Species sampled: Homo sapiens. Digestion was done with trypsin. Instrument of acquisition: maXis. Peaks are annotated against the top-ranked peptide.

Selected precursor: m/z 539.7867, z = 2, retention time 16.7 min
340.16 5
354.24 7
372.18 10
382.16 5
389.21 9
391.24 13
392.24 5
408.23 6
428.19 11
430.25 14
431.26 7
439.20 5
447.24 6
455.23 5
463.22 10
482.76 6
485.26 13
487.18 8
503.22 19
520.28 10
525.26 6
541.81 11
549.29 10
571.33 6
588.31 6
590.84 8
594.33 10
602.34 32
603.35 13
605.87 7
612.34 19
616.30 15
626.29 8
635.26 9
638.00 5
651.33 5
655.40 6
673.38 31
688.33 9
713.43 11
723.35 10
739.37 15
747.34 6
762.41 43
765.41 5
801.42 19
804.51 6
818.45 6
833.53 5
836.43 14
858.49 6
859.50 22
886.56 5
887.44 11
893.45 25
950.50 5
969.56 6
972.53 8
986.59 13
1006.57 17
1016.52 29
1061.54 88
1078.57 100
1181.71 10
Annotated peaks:
ion	m/z
y3	391.24
y4	520.28
y6	762.41
y7	893.45
b3	430.25
b5	688.33
b6	801.42
Proposed sequence: K(cam)MLEEIMK (60%); alternatively (cam)-KMLEEIMK (25%)
Protein: Fibrinogen gamma chain (FGG, P02679)
Location: 114-121
Taxon: Homo sapiens
Precursor neutral mass: 1077.559 Da